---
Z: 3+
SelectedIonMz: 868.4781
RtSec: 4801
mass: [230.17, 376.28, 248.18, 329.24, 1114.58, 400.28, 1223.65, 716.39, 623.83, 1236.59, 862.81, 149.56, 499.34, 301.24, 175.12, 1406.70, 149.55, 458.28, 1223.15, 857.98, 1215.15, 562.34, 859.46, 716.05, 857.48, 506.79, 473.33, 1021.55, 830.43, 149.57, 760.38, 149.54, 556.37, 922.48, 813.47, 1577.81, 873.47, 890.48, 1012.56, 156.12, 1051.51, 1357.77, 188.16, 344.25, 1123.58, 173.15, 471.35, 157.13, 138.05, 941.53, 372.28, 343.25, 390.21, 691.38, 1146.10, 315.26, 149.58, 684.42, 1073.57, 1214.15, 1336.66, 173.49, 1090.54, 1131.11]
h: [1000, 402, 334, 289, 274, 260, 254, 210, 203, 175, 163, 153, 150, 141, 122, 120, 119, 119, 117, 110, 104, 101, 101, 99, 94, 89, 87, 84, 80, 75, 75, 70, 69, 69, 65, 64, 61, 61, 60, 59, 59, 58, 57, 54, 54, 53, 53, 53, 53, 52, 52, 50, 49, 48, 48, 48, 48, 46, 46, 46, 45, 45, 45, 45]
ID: [TMT6plex]-LDK[TMT6plex]ENALDRAEQAEADK[TMT6plex] [50%] / [TMT6plex]-LDK[TMT6plex]ENAIDRAEQAEADK[TMT6plex] [50%]
The I/L forms fit the peaks equally well.
Precursor neutral mass: 2602.412 Da
What each peak is, taking the likeliest candidate: y1 at 376.28; y3 at 562.34; y4 at 691.38; y6 at 890.48; y8 at 1090.54; y9²⁺ at 623.83; y13²⁺ at 830.43; y15²⁺ at 1073.57; y15³⁺ at 716.05; b1 at 343.25; b2 at 458.28; b8 at 1357.77; b11²⁺ at 857.48; b14²⁺ at 1021.55; b16²⁺ at 1114.58; a1 at 315.26; p-NH3³⁺ at 862.81; cleaved tag at 230.17; y15³⁺ iso1 at 716.39; b11²⁺ iso1 at 857.98

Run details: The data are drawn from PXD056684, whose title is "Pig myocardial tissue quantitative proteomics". Species of origin: Sus scrofa domesticus. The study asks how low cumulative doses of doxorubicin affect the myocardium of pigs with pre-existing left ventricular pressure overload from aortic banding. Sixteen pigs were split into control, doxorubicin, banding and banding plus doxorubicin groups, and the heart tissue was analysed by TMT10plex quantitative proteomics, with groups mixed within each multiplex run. Recorded for this sample: strain: Large White; material: myocardial tissue. Digestion: trypsin. Measured on Orbitrap Fusion (HCD).